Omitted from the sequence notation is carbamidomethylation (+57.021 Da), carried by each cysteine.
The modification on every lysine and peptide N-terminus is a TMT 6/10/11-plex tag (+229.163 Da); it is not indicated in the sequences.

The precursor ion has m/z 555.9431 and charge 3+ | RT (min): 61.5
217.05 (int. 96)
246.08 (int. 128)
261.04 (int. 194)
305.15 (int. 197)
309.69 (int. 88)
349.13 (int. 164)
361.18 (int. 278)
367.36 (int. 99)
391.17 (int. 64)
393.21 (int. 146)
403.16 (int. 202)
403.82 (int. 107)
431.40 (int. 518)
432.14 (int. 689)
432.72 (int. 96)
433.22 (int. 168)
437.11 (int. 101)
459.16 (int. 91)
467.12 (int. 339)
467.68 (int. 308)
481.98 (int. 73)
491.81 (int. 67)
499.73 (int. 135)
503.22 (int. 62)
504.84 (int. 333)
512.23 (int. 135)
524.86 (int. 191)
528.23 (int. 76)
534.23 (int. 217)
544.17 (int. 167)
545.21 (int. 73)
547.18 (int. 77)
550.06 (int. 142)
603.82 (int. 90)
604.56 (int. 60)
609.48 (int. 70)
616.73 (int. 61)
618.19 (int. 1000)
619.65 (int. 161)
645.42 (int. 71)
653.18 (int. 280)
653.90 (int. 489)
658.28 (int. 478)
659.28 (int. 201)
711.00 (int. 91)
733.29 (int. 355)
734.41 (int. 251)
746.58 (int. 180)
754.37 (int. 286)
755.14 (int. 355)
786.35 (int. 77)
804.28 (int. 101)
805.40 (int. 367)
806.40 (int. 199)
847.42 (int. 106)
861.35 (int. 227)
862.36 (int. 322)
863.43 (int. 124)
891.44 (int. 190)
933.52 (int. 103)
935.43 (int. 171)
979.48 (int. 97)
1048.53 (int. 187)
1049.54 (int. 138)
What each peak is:
* 246.08 = y2+ +AR
* 361.18 = y3+ +D
* 432.14 = y4+ +A
* 618.19 = y5+ +W
* 309.69 = y5++
* 733.29 = y6+ +D
* 367.36 = y6++
* 804.28 = y7+ +A
* 861.35 = y8+ +G
* 431.40 = y8++
* 504.84 = y9++ +F
* 658.28 = b4+
* 805.40 = b5+ +F
* 862.36 = b6+ +G
* 933.52 = b7+ +A
* 467.12 = b7++
* 1048.53 = b8+ +D
* 524.86 = b8++
* 653.18 = b10++ +WA
* 711.00 = b11++ +D
* 746.58 = b12++ +A
* 786.35 = y7-H2O+
* 616.73 = y11-H2O++
* 528.23 = b3-NH3+
* 403.16 = y7++ or b5++
* 550.06 = p-H2O+++
* 659.28 = b4+ isotope
* 806.40 = b5+ isotope
* 863.43 = b6+ isotope
* 1049.54 = b8+ isotope
Match: ADELFGADWADAR - very high, 99%
PTMs: only the fixed ones | Calculated monoisotopic mass: 1664.7997 Da | Error: +4.6 ppm | Intensity explained: 60% | Backbone bonds with an ion: 9 of 12 | Taxon: Escherichia coli | Precursor neutral mass: 1664.807 Da | Peptide ends: one end was not made by the enzyme | Order not fixed by the main ion series: A1-L4

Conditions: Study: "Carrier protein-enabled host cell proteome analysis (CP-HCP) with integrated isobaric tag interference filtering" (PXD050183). The origin of the sample is Escherichia coli. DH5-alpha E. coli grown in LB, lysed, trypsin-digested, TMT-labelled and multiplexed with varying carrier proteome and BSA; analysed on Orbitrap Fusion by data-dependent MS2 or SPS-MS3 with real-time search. Experimental condition: strain: DH5-alpha; material: cell lysate digest; medium: LB broth. The enzyme used for digestion was trypsin. Note that the data were acquired on Orbitrap Fusion with CID fragmentation. Fragment masses are of low resolution, good to about 0.5 m/z.